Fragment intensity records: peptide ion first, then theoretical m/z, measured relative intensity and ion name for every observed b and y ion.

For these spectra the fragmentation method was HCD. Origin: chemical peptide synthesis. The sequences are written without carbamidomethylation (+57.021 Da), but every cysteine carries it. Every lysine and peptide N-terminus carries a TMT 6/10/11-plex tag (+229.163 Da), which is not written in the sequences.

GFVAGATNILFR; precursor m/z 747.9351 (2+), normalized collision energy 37
175.119 79 y1
287.192 47 b1
322.187 16 y2
434.260 84 b2
435.271 21 y3
531.309 11 y10 2+
533.328 63 b3
548.355 5 y4
604.366 47 b4
661.387 37 b5
662.398 16 y5
732.424 47 b6
763.446 11 y6
833.472 32 b7
834.483 16 y7
891.505 47 y8
947.515 100 b8
962.542 84 y9
1060.599 42 b9
1061.610 63 y10
1173.683 21 b10
1208.679 21 y11

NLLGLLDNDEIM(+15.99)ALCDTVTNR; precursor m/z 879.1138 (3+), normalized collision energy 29
175.119 15 y1
289.162 13 y2
390.210 44 y3
457.297 20 b2
489.278 12 y4
570.381 38 b3
590.326 36 y5
627.403 32 b4
705.353 27 y6
740.487 83 b5
853.571 60 b6
865.383 100 y7
968.598 37 b7
978.467 51 y8
1049.504 61 y9
1082.641 13 b8
1196.540 51 y10
1197.668 23 b9
1309.624 14 y11
1326.710 69 b10
1439.794 23 b11

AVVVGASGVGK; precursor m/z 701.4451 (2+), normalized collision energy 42
301.207 93 b1
376.276 22 y1
400.276 100 b2
433.297 33 y2
499.344 60 b3
532.366 8 y3
589.387 13 y4
598.413 18 b4
655.434 16 b5
676.419 14 y5
726.471 7 b6
747.456 8 y6
804.478 24 y7
813.503 5 b7
870.525 4 b8
903.546 11 y8
1002.615 6 y9

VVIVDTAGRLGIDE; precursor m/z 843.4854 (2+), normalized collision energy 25
263.087 2 y2
329.239 25 b1
428.307 17 b2
541.391 12 b3
546.277 2 y5
570.851 6 b9 2+
627.393 4 b10 2+
640.460 7 b4
655.903 3 b11 2+
712.445 12 b12 2+
755.486 36 b5
759.400 4 y7
769.959 100 b13 2+
830.437 3 y8
856.534 3 b6
927.571 2 b7
931.484 29 y9
1046.511 6 y10
1145.580 6 y11
1258.664 6 y12
1357.732 8 y13

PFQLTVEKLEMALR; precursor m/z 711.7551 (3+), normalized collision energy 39
175.119 100 y1
288.203 8 y2
327.223 2 b1
359.240 9 y3
474.291 18 b2
490.281 32 y4
545.336 20 y7 2+
602.350 33 b3
609.858 10 y8 2+
619.323 9 y5
659.392 8 y9 2+
701.429 21 b8 2+
709.916 14 y10 2+
715.434 19 b4
732.407 9 y6
757.971 11 b9 2+
766.458 10 y11 2+
816.482 11 b5
822.492 36 b10 2+
830.487 9 y12 2+
888.013 17 b11 2+
904.021 5 y13 2+
915.550 7 b6
923.531 20 b12 2+
980.073 16 b13 2+
1044.593 5 b7
1089.665 5 y7
1218.708 5 y8
1317.776 3 y9
1531.908 3 y11

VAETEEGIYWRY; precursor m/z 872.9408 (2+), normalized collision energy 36
182.081 1 y1
329.239 68 b1
338.182 10 y2
400.276 32 b2
524.262 13 y3
529.318 42 b3
630.366 21 b4
687.325 11 y4
759.409 38 b5
782.404 13 b11 2+
800.409 5 y5
857.430 48 y6
888.451 33 b6
945.473 100 b7
986.473 24 y7
1058.557 48 b8
1115.516 8 y8
1216.563 25 y9
1221.620 20 b9
1345.606 13 y10
1407.699 8 b10
1416.643 45 y11